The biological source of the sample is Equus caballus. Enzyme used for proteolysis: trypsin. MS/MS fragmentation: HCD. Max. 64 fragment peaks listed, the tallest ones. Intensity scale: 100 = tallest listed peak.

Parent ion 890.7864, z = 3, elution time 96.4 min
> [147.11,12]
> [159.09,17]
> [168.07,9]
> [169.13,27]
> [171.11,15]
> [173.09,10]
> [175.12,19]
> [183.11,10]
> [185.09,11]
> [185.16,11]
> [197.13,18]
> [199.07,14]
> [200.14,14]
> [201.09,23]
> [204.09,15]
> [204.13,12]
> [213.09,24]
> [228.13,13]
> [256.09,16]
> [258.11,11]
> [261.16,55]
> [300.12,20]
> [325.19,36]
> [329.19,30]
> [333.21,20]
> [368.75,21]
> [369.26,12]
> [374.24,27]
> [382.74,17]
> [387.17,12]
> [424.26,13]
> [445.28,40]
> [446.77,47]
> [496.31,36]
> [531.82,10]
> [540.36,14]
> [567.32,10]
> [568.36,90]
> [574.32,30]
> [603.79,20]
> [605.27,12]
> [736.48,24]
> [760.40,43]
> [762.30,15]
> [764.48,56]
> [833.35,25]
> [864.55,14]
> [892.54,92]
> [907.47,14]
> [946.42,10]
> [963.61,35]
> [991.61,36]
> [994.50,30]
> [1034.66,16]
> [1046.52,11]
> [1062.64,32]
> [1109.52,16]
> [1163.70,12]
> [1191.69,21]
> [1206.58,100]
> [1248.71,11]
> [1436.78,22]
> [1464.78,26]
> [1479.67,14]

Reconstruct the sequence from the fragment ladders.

Precursor m/z 890.7864, charge 3+, neutral mass 2669.337 Da.

y series (read from the C-terminus; start 19.018, water plus a proton):
y1 147.11: +128.09 = K
y2 204.13: +57.02 = G
y3 261.16: +57.03 = G
y4 374.24: +113.08 = L/I
y5 445.28: +71.04 = A
y6 574.32: +129.04 = E
y7 760.40: +186.08 = W
y8 907.47: +147.07 = F
y9 994.50: +87.03 = S
y10 1109.52: +115.02 = D
y11 1206.58: +97.06 = P
y? 1479.67: +273.09 = an unassigned stretch
Last y ion to MH+: 1190.67 = an unassigned stretch

b series, read from the N-terminus, starting from a proton (1.007):
b? 568.36: +567.35 = an unassigned stretch
b? 764.48: +196.12 = tentatively P + V, order unknown
b? 892.54: +128.06 = Q
b? 991.61: +99.07 = V
b? 1062.64: +71.03 = A
b? 1191.69: +129.05 = E
b? 1248.71: +57.02 = G
b? 1464.78: +216.07 = tentatively D + T, or E + S, order unknown

Partial sequence: <gap 567.35><gap 196.12>QVAEG<gap 216.07>PDSFWEALGGK. Any L could be I.

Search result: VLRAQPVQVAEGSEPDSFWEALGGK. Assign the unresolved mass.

VLRAQ accounts for the 567.35 gap (calc. 567.349).
PV accounts for the 196.12 gap (calc. 196.121).
SE accounts for the 216.07 gap (calc. 216.075).
Whole peptide: calculated 2669.345 Da, measured 2669.337.

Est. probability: 99%
Marked peaks: 147.11 [y1]; 159.09 [imm. W]; 169.13 [int PV-CO]; 171.11 [int VA]; 173.09 [int AE-CO]; 185.09 [int PD-CO]; 185.16 [a2]; 197.13 [int PV]; 200.14 [int VQ-CO]; 201.09 [int AE]; 204.13 [y2]; 213.09 [int PD]; 228.13 [int VQ]; 258.11 [int AEG]; 261.16 [y3]; 300.12 [int PDS]; 325.19 [int QPV]; 333.21 [b6^2]; 374.24 [y4]; 382.74 [b7^2]; 387.17 [int WEA]; 424.26 [int PVQV]; 445.28 [y5]; 446.77 [b8^2]; 496.31 [b9^2]; 531.82 [b10^2]; 540.36 [a5]; 568.36 [b5]; 574.32 [y6]; 603.79 [y11^2]; 736.48 [a7]; 760.40 [y7]; 764.48 [b7]; 892.54 [b8]; 907.47 [y8]; 963.61 [a9]; 991.61 [b9]; 994.50 [y9]; 1062.64 [b10]; 1109.52 [y10]; 1191.69 [b11]; 1206.58 [y11]; 1248.71 [b12]; 1436.78 [a14]; 1464.78 [b14]; 1479.67 [y14]